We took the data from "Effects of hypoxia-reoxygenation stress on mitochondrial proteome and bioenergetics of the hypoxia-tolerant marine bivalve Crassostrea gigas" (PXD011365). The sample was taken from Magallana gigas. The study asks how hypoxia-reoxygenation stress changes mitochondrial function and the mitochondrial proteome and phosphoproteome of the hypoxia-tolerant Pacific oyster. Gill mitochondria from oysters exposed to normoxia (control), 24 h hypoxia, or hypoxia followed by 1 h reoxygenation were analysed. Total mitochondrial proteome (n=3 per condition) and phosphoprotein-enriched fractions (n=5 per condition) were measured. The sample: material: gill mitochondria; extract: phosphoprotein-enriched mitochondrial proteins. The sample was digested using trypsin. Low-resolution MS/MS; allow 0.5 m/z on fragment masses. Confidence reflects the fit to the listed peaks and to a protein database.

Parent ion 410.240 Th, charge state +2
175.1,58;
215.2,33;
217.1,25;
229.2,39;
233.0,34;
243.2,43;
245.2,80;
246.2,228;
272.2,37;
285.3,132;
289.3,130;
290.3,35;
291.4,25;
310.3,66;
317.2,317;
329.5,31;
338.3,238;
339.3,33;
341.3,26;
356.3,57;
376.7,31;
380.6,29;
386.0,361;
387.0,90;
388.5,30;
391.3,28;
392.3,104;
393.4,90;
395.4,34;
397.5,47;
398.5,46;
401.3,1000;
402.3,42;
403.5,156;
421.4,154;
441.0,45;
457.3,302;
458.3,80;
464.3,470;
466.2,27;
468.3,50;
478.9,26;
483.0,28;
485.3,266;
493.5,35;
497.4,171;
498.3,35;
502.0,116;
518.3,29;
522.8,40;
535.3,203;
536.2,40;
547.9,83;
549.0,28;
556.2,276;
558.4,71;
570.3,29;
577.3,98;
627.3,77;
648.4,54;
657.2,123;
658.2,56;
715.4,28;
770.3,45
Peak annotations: 175.1 = y1 +R, 246.2 = y2 +A, 317.2 = y3 +A, 464.3 = y4 +F, 577.3 = y5 +I, 289.3 = y5++, 243.2 = b2 +EL, 356.3 = b3 +I, 229.2 = y2-NH3, 338.3 = b3-H2O, 485.3 = b4-H2O, 556.2 = b5-H2O, 627.3 = b6-H2O, 215.2 = a2, 401.3 = p-H2O++
Best match: ELIFAAR
ID confidence: 0.75
Could also be: NGLAFGLK - 0.15
Neutral mass: 818.465 Da